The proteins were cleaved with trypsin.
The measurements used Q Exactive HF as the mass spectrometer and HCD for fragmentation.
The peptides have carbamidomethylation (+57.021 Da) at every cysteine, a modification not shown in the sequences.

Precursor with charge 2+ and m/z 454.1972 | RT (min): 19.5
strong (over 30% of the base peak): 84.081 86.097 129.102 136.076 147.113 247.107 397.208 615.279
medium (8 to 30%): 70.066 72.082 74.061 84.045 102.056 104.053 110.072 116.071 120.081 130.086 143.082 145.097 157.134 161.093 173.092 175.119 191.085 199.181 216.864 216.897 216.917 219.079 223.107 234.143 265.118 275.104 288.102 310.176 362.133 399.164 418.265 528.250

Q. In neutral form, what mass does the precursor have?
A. First m/z − 1.00728, then × 2: 906.380 Da.

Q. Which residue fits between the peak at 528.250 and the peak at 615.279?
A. Observed difference: 87.029. Matching residue: serine (S). Residue mass: 87.032.

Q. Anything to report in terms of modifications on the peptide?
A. No, none to report.

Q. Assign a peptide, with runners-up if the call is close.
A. EYSMSYK
Match confidence: 99%

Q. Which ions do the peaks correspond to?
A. {"84.05": "immonium E-H2O", "84.08": "immonium K-NH3", "102.06": "a1", "104.05": "immonium M", "129.10": "y1-H2O", "130.09": "y1-NH3", "136.08": "immonium Y", "147.11": "y1", "191.09": "internal SM-CO", "219.08": "internal SM", "265.12": "a2", "275.10": "b2-H2O", "310.18": "y2", "362.13": "b3-H2O", "397.21": "y3", "528.25": "y4", "615.28": "y5"}

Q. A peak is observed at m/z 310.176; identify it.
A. At m/z 310.176 the ion is y2, which denotes the last 2 residues (YK), charge 1+.

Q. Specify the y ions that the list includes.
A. y1, y2, y3, y4 and y5.